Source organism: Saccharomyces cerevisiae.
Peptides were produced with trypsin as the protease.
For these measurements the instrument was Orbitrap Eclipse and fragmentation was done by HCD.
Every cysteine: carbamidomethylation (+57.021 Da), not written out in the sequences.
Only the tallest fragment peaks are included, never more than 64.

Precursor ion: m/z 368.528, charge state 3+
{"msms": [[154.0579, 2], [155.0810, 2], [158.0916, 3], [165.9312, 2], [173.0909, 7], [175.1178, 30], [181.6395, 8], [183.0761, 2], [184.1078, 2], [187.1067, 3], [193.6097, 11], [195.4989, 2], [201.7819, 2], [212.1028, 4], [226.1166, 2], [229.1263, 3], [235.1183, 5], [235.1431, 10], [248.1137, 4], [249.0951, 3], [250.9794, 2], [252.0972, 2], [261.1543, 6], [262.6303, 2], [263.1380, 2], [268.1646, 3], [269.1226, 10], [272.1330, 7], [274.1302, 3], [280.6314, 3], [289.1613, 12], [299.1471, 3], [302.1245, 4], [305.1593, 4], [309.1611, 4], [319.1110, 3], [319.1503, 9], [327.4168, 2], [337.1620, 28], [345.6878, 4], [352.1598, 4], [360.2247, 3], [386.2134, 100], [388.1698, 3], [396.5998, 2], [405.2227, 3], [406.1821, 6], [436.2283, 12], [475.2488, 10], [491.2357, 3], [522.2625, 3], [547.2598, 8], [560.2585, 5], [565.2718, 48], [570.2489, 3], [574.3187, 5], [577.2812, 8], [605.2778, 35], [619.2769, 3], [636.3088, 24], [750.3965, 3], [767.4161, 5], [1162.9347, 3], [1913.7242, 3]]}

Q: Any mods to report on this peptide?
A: No, none.

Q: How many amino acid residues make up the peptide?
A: 10 residues in total.

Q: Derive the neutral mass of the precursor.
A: Evaluating 3 × (m/z − 1.00728) gives 1102.562 Da.

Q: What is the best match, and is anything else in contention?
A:
1) AQHPGNIPNR [0.99]

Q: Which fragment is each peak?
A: 386.2134 -> y3, 605.2778 -> b6, 175.1178 -> y1, 337.1620 -> b3, 289.1613 -> y2, 193.6097 -> y3(2+), 269.1226 -> PGN internal, 319.1503 -> b3-H2O, 577.2812 -> a6, 272.1330 -> y2-NH3, 406.1821 -> HPGN internal, 767.4161 -> y7, 235.1183 -> HP internal, 212.1028 -> PN internal, 158.0916 -> y1-NH3, 491.2357 -> b5, 750.3965 -> y7-NH3, 183.0761 -> b2-NH3, 155.0810 -> PG internal, 184.1078 -> PN-CO internal

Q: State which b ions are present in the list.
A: b3, b5 and b6.

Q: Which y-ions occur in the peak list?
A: y1, y2, y3 and y7.